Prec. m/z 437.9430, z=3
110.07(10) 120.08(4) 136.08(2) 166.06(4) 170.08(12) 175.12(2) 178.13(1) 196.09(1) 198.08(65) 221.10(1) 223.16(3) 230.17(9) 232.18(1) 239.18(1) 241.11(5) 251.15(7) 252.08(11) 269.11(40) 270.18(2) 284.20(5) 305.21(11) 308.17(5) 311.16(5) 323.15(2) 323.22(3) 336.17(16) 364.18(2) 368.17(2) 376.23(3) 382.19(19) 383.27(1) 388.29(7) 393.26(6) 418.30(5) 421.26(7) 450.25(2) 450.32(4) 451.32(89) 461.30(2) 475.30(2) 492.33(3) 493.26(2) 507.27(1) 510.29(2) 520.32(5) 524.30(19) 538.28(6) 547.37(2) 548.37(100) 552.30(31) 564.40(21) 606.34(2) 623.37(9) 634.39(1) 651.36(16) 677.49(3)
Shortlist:
- MHLGLVIPK[TMTpro] (confidence 0.99)
Modified residues: a TMTpro tag on K9
Molecular formula: C55[13C]7H107N13[15N]2O13S
Calculated mass: 1310.8069 Da
Mass error: +0.2 ppm
Protein match: Aspartyl/asparaginyl beta-hydroxylase (Asph, Q8BSY0)
Residues: 672-680
Species: Mus musculus
Precursor neutral mass: 1310.807 Da
Order not shown by the fragments: M1-H2, G4-L5
Fragment annotation: 110.07 -> Imm-H | 223.16 -> HL-CO internal | 241.11 -> a2 | 251.15 -> HL internal | 269.11 -> b2 | 270.18 -> GLV internal | 284.20 -> LGL internal | 305.21 -> tag ion | 308.17 -> HLG internal | 364.18 -> b3-H2O | 382.19 -> b3 | 383.27 -> LGLV internal | 421.26 -> HLGL internal | 451.32 -> y1 | 524.30 -> a5 | 548.37 -> y2 | 552.30 -> b5 | 623.37 -> a6 | 651.36 -> b6

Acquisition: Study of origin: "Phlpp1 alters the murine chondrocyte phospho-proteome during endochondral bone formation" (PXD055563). Taxonomy: Mus musculus. Conditions of this sample: material: chondrocytes; extract: total protein (unenriched); fraction: 07. The digest was prepared with trypsin. Spectra were acquired on Orbitrap Fusion Lumos.